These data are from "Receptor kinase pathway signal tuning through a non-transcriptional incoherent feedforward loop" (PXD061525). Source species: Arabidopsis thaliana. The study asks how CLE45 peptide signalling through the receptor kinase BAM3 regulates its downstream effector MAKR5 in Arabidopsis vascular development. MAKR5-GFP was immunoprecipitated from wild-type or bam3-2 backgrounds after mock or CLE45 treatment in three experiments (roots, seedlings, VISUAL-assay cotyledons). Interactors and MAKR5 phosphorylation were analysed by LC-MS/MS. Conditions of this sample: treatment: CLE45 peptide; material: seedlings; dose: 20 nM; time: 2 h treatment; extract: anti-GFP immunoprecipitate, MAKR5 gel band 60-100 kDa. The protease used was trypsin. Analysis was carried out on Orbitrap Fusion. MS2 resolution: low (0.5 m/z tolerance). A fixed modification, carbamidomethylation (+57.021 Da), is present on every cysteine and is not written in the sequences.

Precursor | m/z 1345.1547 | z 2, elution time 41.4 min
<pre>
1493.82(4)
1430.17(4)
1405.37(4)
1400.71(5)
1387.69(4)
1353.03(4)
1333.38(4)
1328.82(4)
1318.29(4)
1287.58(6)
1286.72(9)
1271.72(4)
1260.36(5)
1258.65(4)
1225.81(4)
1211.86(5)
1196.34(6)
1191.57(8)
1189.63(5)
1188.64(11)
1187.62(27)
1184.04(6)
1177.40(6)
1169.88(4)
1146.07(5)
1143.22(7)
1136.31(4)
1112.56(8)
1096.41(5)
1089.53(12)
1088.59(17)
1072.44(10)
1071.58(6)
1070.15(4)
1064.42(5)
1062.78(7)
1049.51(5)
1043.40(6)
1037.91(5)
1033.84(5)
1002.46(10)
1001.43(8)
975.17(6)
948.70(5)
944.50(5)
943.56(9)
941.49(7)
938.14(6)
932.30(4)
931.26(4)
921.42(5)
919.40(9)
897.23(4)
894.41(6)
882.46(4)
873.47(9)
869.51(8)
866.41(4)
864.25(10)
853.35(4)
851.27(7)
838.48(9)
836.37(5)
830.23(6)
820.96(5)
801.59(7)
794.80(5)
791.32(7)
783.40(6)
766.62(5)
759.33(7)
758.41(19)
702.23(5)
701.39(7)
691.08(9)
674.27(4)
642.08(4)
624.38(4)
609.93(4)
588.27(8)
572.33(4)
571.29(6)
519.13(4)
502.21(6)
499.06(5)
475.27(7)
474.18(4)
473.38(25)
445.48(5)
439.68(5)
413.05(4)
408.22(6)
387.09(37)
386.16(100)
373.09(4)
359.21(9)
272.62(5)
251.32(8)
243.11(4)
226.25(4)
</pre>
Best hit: NMITGAAQM(ox)DGAILVVSGADGPMPQTK, probability 99%
Elemental formula: C112H189N31O39S3
Calculated monoisotopic mass: 2688.2921 Da
Mass error: +1.0 ppm
Order taken from the database: N1-I3, T4-A6, A7-D10, G11-L14, P22-M23, P24-K27
Explained peaks: y4 473.38, y6 701.39, y7 758.41, y8 873.47, y9 944.50, y10 1001.43, y11 1088.59, y12 1187.62, y13 1286.72, b3 359.21, b6 588.27, b10 1049.51, y11-17 1071.58, y18-18(2+) 869.51, b6-17 571.29, y4 M+1 474.18, y12 M+1 1188.64, y13 M+1 1287.58